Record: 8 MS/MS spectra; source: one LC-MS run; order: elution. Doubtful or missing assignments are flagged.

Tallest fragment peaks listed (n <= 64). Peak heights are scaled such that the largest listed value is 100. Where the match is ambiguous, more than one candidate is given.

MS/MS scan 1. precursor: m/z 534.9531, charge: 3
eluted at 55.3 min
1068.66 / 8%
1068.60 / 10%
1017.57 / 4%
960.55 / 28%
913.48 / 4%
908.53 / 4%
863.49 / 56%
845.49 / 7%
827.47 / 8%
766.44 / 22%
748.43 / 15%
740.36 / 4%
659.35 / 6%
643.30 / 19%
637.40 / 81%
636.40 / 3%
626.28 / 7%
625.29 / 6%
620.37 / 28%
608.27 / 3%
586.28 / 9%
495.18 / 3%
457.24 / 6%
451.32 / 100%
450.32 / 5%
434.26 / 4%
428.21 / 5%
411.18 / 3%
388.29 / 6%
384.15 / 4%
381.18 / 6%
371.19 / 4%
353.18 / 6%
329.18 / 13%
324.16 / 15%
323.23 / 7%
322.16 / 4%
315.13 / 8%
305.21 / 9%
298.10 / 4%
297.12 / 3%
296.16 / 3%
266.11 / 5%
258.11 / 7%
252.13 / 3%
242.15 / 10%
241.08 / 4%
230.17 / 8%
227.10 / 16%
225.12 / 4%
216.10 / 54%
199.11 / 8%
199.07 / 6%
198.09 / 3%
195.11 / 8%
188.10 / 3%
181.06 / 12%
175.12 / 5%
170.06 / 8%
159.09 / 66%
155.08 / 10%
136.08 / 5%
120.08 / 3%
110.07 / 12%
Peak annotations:
mz,ion
451.32,y1
637.40,y2
766.44,y3
863.49,y4
960.55,y5
1017.57,y6
216.10,b2
329.18,b3
457.24,b4
586.28,b5
643.30,b6
740.36,b7
620.37,y2-NH3
748.43,y3-H2O
845.49,y4-H2O
198.09,b2-H2O
199.07,b2-NH3
625.29,b6-H2O
626.28,b6-NH3
188.10,a2
155.08,int. GP
195.11,int. PP
199.11,int. PE-CO
227.10,int. PE
242.15,int. QL
252.13,int. GPP
258.11,int. QE
297.12,int. QEG-H2O
315.13,int. QEG
324.16,int. PPE
353.18,int. LQE-H2O
371.19,int. LQE
381.18,int. EGPP
428.21,int. LQEG
159.09,imm W
305.21,whole tag
Peptide matches: {"SQLQEGPPEWK[+304.2071]": 0.99}
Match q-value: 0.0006; Neutral mass: 1601.837 Da

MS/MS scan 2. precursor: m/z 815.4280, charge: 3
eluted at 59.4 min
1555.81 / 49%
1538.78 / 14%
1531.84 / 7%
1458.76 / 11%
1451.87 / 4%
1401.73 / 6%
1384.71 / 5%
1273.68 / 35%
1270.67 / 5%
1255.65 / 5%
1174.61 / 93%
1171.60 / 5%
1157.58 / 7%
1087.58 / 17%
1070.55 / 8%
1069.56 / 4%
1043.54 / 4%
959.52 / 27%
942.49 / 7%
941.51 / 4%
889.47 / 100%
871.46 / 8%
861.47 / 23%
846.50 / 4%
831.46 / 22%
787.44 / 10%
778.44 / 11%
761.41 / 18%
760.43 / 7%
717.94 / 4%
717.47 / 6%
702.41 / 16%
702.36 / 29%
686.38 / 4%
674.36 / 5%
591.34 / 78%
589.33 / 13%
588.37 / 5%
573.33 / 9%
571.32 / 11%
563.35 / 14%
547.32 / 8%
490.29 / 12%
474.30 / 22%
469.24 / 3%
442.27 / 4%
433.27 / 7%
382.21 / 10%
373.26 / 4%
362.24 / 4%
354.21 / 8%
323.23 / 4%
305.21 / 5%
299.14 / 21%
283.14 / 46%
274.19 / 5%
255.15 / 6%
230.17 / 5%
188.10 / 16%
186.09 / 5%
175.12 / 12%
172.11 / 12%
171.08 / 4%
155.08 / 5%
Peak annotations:
mz,ion
175.12,y1
274.19,y2
373.26,y3
474.30,y4
589.33,y5
702.41,y6
831.46,y7
959.52,y8
1087.58,y9
1174.61,y10
1273.68,y11
1401.73,y12
1458.76,y13
1555.81,y14
362.24,b1
433.27,b2
490.29,b3
591.34,b4
761.41,b6
889.47,b7
1043.54,b9
1171.60,b10
1270.67,b11
571.32,y5-H2O
941.51,y8-H2O
942.49,y8-NH3
1069.56,y9-H2O
1070.55,y9-NH3
1157.58,y10-NH3
1384.71,y12-NH3
1538.78,y14-NH3
573.33,b4-H2O
686.38,b5-H2O
871.46,b7-H2O
563.35,a4
861.47,a7
155.08,int. PG
171.08,int. P[+15.9949]G
186.09,int. GQ
283.14,int. GQP
299.14,int. P[+15.9949]GQ
382.21,int. PGQV
469.24,int. PGQVS
305.21,whole tag
Peptide matches: {"[+304.2071]-GAGTP[+15.9949]GQPGQVSQQELDTVVR": 0.75}
Neutral mass: 2443.262 Da

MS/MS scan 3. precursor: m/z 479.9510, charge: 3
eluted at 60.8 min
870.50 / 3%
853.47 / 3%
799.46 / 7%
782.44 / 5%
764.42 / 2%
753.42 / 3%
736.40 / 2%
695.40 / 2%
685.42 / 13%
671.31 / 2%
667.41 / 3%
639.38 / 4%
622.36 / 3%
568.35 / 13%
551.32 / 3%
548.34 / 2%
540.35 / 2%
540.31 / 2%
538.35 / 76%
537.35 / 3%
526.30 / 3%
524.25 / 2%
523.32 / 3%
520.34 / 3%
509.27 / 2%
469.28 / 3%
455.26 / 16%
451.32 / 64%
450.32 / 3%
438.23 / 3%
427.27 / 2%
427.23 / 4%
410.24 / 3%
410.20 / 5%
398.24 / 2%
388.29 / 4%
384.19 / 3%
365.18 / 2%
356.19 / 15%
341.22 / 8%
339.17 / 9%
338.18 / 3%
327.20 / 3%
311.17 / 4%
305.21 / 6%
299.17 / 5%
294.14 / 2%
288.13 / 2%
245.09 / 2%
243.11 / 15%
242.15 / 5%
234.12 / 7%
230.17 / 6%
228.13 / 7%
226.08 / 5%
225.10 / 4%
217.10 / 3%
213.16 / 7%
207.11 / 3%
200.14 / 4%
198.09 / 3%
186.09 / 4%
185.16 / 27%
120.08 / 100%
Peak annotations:
mz,ion
451.32,y1
538.35,y2
685.42,y3
799.46,y4
870.50,y5
213.16,b2
341.22,b3
455.26,b4
568.35,b5
639.38,b6
753.42,b7
520.34,y2-H2O
667.41,y3-H2O
782.44,y4-NH3
853.47,y5-NH3
540.31,y7-H2O^2+
438.23,b4-NH3
551.32,b5-NH3
622.36,b6-NH3
736.40,b7-NH3
185.16,a2
427.27,a4
540.35,a5
186.09,int. AN
200.14,int. NL-CO
228.13,int. NL
242.15,int. IQ
243.11,int. QN
299.17,int. NLA
356.19,int. IQN
427.23,int. QNLA
469.28,int. IQNL
120.08,imm F
305.21,whole tag
Peptide matches: {"VIQNLANFSK[+304.2071]": 0.99}
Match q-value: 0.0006; Neutral mass: 1436.831 Da

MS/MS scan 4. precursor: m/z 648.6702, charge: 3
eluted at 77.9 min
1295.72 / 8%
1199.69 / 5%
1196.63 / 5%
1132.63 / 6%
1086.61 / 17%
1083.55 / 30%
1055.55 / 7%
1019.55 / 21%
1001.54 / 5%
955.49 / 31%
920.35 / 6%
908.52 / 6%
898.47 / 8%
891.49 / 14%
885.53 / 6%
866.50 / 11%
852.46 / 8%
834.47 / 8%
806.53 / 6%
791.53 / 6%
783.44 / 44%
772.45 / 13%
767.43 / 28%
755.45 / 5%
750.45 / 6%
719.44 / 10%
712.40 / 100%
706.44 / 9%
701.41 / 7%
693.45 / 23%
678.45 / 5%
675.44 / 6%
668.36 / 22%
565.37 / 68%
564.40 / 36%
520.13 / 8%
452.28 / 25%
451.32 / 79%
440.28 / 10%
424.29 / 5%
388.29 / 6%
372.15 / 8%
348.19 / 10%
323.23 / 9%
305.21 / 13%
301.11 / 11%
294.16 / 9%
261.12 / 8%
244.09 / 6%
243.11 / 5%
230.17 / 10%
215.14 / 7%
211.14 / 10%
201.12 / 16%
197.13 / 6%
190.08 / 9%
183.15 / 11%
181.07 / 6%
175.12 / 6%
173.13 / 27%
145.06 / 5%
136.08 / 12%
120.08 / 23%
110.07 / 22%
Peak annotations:
mz,ion
451.32,y1
564.40,y2
693.45,y3
806.53,y4
201.12,b2
348.19,b3
675.44,y3-H2O
173.13,a2
520.13,int. C[+57.0215]DED
120.08,imm F
305.21,whole tag
Peptide matches: {"TVFVC[+57.0215]DEDATLELK[+304.2071]": 0.90}
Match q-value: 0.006; Neutral mass: 1942.989 Da

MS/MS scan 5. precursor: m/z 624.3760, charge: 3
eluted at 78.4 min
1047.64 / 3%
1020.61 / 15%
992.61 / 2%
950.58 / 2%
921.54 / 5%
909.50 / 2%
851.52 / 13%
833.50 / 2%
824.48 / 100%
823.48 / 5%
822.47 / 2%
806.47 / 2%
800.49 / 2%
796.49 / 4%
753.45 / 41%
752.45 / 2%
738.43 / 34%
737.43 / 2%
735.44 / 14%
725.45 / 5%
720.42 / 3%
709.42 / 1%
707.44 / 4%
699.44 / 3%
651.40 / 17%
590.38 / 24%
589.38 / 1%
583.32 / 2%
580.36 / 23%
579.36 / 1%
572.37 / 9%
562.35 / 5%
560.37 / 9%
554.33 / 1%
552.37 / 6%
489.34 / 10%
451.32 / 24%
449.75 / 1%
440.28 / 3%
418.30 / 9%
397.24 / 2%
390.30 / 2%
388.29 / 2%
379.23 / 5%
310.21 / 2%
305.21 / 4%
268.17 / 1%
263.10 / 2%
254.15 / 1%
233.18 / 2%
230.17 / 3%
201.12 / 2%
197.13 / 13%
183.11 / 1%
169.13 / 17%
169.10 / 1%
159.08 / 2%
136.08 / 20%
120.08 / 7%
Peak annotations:
mz,ion
451.32,y1
580.36,y2
651.40,y3
738.43,y4
851.52,y5
950.58,y6
1047.64,y7
418.30,b1
489.34,b2
590.38,b3
753.45,b4
824.48,b5
921.54,b6
1020.61,b7
562.35,y2-H2O
720.42,y4-H2O
833.50,y5-H2O
572.37,b3-H2O
735.44,b4-H2O
806.47,b5-H2O
390.30,a1
725.45,a4
796.49,a5
992.61,a7
159.08,int. SA
169.10,int. AP
169.13,int. PV-CO
183.11,int. IS-H2O
197.13,int. PV
201.12,int. IS
268.17,int. APV
310.21,int. PVI
397.24,int. PVIS
136.08,imm Y
305.21,whole tag
Peptide matches: {"[+304.2071]-LATYAPVISAEK[+304.2071]": 0.99}
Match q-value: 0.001; Neutral mass: 1870.106 Da

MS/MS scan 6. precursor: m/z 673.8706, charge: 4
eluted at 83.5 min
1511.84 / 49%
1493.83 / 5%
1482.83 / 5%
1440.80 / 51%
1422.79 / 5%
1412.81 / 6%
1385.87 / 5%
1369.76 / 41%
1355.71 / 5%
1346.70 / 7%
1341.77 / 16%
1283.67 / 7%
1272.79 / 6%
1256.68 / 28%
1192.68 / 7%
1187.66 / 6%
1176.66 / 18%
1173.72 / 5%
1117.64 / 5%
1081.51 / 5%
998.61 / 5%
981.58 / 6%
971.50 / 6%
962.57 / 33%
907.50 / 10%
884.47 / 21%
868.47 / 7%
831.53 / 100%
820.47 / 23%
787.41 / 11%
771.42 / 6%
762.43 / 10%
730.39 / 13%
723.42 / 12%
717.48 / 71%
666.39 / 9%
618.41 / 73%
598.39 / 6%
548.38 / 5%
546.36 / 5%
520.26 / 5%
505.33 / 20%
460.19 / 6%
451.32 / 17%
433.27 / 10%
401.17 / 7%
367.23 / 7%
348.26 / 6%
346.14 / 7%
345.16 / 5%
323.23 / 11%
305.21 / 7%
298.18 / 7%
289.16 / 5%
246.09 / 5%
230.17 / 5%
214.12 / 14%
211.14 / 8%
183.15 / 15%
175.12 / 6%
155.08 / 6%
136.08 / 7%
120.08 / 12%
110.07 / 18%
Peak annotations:
mz,ion
175.12,y1
520.26,y4
730.39,y6
787.41,y7
884.47,y8
971.50,y9
1493.83,y15
981.58,b3
1256.68,b5
1369.76,b6
1440.80,b7
1511.84,b8
666.39,y6-CH4SO
723.42,y7-CH4SO
820.47,y8-CH4SO
907.50,y9-CH4SO
1117.64,y11-CH4SO
1422.79,b7-H2O
1341.77,a6
1412.81,a7
298.18,int. PIS
346.14,int. TPM[+15.9949]
305.21,whole tag
Peptide matches: {"[+304.2071]-K[+304.2071]DEW[+31.9898]GLAAPISPGPLTPM[+15.9949]R": 0.85}
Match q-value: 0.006; Neutral mass: 2691.453 Da

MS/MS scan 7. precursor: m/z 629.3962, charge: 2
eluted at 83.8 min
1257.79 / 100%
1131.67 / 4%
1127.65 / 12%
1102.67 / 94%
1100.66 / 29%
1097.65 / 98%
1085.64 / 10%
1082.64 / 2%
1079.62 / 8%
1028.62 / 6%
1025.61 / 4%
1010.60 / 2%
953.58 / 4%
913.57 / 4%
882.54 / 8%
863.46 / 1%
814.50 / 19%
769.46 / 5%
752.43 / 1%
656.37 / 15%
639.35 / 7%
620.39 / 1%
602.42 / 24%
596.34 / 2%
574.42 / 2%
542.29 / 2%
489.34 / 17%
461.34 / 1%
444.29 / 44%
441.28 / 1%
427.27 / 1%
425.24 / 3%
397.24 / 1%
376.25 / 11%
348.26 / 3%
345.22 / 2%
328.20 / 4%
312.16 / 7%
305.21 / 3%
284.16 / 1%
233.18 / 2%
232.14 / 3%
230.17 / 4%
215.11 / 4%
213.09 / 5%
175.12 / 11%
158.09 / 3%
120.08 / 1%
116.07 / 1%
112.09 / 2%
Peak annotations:
mz,ion
175.12,y1
232.14,y2
345.22,y3
444.29,y4
656.37,y6
769.46,y7
882.54,y8
376.25,b1
489.34,b2
602.42,b3
814.50,b5
913.57,b6
158.09,y1-NH3
215.11,y2-NH3
328.20,y3-NH3
427.27,y4-NH3
542.29,y5-NH3
639.35,y6-NH3
752.43,y7-NH3
348.26,a1
461.34,a2
574.42,a3
620.39,precursor-H2O^2+
1257.79,precursor
312.16,int. PDV
425.24,int. IPDV
112.09,imm R-NH3
305.21,whole tag
Peptide matches: {"[+304.2071]-ALIPDVLGR": 0.99}
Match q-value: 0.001; Neutral mass: 1256.778 Da

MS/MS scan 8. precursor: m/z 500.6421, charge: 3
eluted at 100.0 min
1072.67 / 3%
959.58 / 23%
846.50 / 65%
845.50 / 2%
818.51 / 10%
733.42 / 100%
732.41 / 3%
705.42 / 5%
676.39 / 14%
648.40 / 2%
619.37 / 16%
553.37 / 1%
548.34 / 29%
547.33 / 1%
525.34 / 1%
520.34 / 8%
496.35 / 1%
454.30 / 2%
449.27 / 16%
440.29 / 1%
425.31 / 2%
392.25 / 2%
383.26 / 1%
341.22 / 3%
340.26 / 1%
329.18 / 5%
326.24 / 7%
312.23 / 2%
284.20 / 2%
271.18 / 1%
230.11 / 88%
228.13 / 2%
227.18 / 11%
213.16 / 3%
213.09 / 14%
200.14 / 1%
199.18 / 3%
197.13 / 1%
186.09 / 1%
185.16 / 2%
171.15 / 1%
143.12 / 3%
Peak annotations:
mz,ion
230.11,y2
329.18,y3
392.25,b1
449.27,b2
548.34,b3
619.37,b4
676.39,b5
733.42,b6
846.50,b7
959.58,b8
1072.67,b9
213.09,y2-NH3
520.34,a3
648.40,a5
705.42,a6
818.51,a7
185.16,int. LV-CO
186.09,int. AGG
197.13,int. VP
199.18,int. IL-CO
213.16,int. LV
227.18,int. IL
228.13,int. GVA
284.20,int. GIL
326.24,int. LLV
340.26,int. ILL
341.22,int. GGIL
425.31,int. LLVV
Peptide matches: {"[+304.2071]-SGVAGGILLVVPN": 0.99}
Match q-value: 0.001; Neutral mass: 1498.904 Da

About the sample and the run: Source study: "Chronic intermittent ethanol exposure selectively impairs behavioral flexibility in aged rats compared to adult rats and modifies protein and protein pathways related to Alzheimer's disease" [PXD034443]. The sample was prepared from Rattus norvegicus. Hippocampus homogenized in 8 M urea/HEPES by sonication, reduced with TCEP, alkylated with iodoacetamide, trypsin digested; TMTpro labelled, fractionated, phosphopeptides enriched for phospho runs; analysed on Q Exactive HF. Recorded for this sample: material: hippocampus; time: young adult (8 weeks old at start); tmt mix: ethanol gavage and water gavage rats; fraction: 12. Peptides were produced with trypsin as the protease. Spectra were acquired on Q Exactive HF.